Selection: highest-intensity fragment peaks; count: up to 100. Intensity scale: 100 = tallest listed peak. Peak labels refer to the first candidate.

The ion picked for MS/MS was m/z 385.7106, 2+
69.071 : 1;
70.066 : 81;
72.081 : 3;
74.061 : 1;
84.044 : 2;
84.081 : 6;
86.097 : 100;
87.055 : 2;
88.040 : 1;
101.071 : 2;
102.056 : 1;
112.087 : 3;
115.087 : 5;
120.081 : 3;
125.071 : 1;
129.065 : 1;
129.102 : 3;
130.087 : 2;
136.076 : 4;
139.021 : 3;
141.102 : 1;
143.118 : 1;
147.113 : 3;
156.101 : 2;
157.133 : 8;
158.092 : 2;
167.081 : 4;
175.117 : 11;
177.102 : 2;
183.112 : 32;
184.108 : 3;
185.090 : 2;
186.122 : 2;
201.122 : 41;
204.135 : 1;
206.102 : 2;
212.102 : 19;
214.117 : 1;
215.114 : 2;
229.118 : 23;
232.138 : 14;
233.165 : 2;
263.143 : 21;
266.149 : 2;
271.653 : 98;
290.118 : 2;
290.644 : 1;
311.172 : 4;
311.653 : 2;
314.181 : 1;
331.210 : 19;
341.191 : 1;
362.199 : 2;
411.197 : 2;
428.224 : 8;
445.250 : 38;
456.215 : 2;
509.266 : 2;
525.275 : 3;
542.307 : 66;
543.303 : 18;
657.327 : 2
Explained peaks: 175.12 y1 +R, 232.14 y2 +G, 331.21 y3 +V, 445.25 y4 +N, 542.31 y5 +P, 271.65 y5^2, 657.33 y6 +D, 229.12 b2 +LD, 158.09 y1-NH3, 215.11 y2-NH3, 314.18 y3-NH3, 428.22 y4-NH3, 525.28 y5-NH3, 263.14 y5-NH3^2, 201.12 a2, 184.11 int PN-CO, 186.12 int NV-CO, 212.10 int PN, 214.12 int NV, 311.17 int PNV, 70.07 imm. P, 72.08 imm. V, 86.10 imm. L/I, 87.06 imm. N, 88.04 imm. D, 112.09 imm. R-NH3
Best match: LDPNVGR
Certainty: 99%
Mods: none | Elemental formula: C32H55N11O11 | Calculated monoisotopic mass: 769.4083 Da | Bond coverage: 6 of 6 | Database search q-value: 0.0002 | Protein match: Multiprotein-bridging factor 1 (MBF1, O14467) | Order not fixed by the main ion series: none

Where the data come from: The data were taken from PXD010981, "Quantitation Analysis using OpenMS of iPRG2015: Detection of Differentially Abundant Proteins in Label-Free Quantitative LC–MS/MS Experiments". This sample is of Saccharomyces cerevisiae origin. Sample details: strain: S288c (ATCC 204508); material: tryptic digest of whole cells with spiked-in protein digests; spike-in mixture: sample 1. Protein digestion was performed with trypsin. How were the spectra acquired? On Q Exactive, using HCD.